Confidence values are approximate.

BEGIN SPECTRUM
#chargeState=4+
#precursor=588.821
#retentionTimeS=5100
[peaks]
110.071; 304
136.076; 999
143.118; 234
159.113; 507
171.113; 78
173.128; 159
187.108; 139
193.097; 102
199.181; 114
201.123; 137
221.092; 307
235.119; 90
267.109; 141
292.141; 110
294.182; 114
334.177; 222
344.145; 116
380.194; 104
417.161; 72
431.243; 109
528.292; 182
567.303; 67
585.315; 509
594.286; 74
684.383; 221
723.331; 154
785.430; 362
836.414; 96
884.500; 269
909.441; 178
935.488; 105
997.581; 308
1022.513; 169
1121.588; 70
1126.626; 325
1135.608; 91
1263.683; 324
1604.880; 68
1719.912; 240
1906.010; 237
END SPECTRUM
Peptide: YGILSVDDLIHEIVTVGPHFK (confident)
PTMs: none
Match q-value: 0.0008
Observed mass: 2351.255 Da
Termini: one end was not made by the enzyme
Peak identities:
mz,ion
294.182,y2
431.243,y3
528.292,y4
585.315,y5
684.383,y6
785.430,y7
884.500,y8
997.581,y9
1126.626,y10
1263.683,y11
1604.880,y14
1719.912,y15
1906.010,y17
221.092,b2
334.177,b3
193.097,a2
143.118,int. GI-CO
159.113,int. SV-CO
171.113,int. GI
173.128,int. LS-CO
187.108,int. SV
201.123,int. LS
235.119,int. PH
267.109,int. HE
292.141,int. GPH
344.145,int. DDL
380.194,int. IHE
417.161,int. SVDD
110.071,immonium H
136.076,immonium Y

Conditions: Protein cleavage by trypsin.